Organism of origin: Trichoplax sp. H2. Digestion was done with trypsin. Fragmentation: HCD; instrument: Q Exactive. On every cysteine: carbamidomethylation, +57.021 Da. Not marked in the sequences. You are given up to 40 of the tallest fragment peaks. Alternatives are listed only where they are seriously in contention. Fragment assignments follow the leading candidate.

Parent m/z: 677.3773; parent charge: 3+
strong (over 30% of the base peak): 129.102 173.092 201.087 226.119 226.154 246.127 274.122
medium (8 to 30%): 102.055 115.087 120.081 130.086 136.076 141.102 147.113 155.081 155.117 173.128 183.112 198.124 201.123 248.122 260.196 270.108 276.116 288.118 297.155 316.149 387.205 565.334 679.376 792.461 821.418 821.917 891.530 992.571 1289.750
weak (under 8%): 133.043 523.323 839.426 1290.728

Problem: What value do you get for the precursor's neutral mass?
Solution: Subtract 1.00728 from the m/z and multiply the result by 3: 2029.110 Da.

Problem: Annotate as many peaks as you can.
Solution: 147.113 [y1 +K], 260.196 [y2 +L], 565.334 [y5 +TGF], 679.376 [y6 +N], 792.461 [y7 +I], 891.530 [y8 +V], 992.571 [y9 +T], 1289.750 [y12 +PTV], 201.087 [b2 +AE], 288.118 [b3 +S], 129.102 [y1-H2O], 130.086 [y1-NH3], 270.108 [b3-H2O], 173.092 [a2], 316.149 [internal-SLD], 523.323 [internal-PKPTV], 102.055 [E immonium], 120.081 [F immonium]

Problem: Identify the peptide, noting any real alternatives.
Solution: AESLDPKPTVTVINTGFLK (prob. 0.99)

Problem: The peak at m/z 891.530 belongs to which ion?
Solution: m/z 891.530 is labelled y8, which refers to the last 8 residues (VINTGFLK), charge 1+.